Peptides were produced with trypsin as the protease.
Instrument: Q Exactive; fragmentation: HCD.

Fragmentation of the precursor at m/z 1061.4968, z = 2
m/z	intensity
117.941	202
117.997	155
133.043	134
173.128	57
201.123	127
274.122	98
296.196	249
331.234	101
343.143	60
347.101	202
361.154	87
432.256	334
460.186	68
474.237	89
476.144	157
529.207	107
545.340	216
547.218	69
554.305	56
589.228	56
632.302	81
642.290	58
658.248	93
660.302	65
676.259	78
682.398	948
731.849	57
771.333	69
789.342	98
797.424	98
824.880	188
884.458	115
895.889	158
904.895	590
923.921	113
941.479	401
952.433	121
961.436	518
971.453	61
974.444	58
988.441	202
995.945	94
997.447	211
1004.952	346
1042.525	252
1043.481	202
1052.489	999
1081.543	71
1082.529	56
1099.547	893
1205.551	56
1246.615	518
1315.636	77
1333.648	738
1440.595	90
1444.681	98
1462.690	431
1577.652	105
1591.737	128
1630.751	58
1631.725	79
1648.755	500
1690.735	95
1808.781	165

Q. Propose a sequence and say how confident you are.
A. LSLC(cam)GEESFGTGSDHIREK
Reliability: firm

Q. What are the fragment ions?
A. 133.04 = C(cam) immonium, 173.13 = a2, 201.12 = b2, 274.12 = internal LC(cam), 296.20 = b3-18, 343.14 = internal SLC(cam)-18, 347.10 = internal C(cam)GE, 361.15 = internal SLC(cam), 432.26 = y3, 460.19 = internal LC(cam)GE, 474.24 = b4, 476.14 = internal C(cam)GEE, 545.34 = y4, 632.30 = a6, 642.29 = b6-18, 660.30 = b6, 682.40 = y5, 731.85 = y13^2, 771.33 = b7-18, 789.34 = b7, 797.42 = y6, 824.88 = y15^2, 884.46 = y7, 895.89 = y16-18^2, 904.90 = y16^2, 923.92 = b17^2, 941.48 = y8, 952.43 = y17-18^2, 961.44 = y17^2, 988.44 = b18^2, 995.95 = y18-18^2, 1004.95 = y18^2, 1042.53 = y9, 1052.49 = precursor-18^2, 1081.54 = y10-18, 1082.53 = y10-17, 1099.55 = y10, 1246.62 = y11, 1315.64 = y12-18, 1333.65 = y12, 1440.60 = b14, 1444.68 = y13-18, 1462.69 = y13, 1577.65 = b15, 1591.74 = y14, 1630.75 = y15-18, 1631.73 = y15-17, 1648.76 = y15, 1690.74 = b16, 1808.78 = y16

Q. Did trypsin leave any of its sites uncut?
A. Cleavage was missed after R17, for a total of 1.

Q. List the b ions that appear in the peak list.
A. b2, b4, b6, b7, b14, b15, b16, b17 and b18.